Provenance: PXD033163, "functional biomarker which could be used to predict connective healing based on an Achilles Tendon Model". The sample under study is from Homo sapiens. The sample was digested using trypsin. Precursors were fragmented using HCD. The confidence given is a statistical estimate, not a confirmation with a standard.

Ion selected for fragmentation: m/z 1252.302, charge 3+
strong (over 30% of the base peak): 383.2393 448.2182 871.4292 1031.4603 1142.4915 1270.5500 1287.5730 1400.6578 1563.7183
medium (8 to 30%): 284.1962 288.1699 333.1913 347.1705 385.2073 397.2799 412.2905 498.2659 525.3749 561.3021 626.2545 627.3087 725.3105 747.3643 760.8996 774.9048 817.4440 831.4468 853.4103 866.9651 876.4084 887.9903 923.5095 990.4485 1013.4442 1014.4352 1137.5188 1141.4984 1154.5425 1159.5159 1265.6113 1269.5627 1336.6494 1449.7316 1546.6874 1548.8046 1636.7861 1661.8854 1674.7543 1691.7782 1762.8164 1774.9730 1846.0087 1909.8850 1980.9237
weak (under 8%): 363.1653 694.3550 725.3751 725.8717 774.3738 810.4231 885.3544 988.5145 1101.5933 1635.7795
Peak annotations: {"284.20": "ALV internal", "333.19": "b2", "347.17": "FAQ internal", "363.17": "AQY internal", "383.24": "y3", "397.28": "ALVL internal", "412.29": "KALV internal", "448.22": "b3", "498.27": "y4", "561.30": "b4", "626.25": "PFEDH internal", "627.31": "y5", "725.38": "b12++", "725.87": "b12++ M+1", "747.36": "b6", "774.37": "y6", "774.90": "b13++", "831.45": "b14++", "853.41": "y7-H2O", "871.43": "y7", "876.41": "b7", "887.99": "b15++", "923.51": "b16++", "990.45": "b8", "1013.44": "y8-H2O", "1014.44": "y8-NH3", "1031.46": "y8", "1137.52": "b9", "1141.50": "y9-H2O", "1142.49": "y9-NH3", "1159.52": "y9", "1265.61": "b10", "1269.56": "y10-H2O", "1270.55": "y10-NH3", "1287.57": "y10", "1336.65": "b11", "1400.66": "y11", "1449.73": "b12", "1546.69": "y12-NH3", "1548.80": "b13", "1563.72": "y12", "1661.89": "b14", "1674.75": "y13-NH3", "1691.78": "y13", "1762.82": "y14", "1774.97": "b15", "1846.01": "b16", "1909.89": "y15", "1980.92": "y16"}
ID: (cam)-FKDLGEENFKALVLIAFAQYLQQC(cam)PFEDHVK (likely, 70%)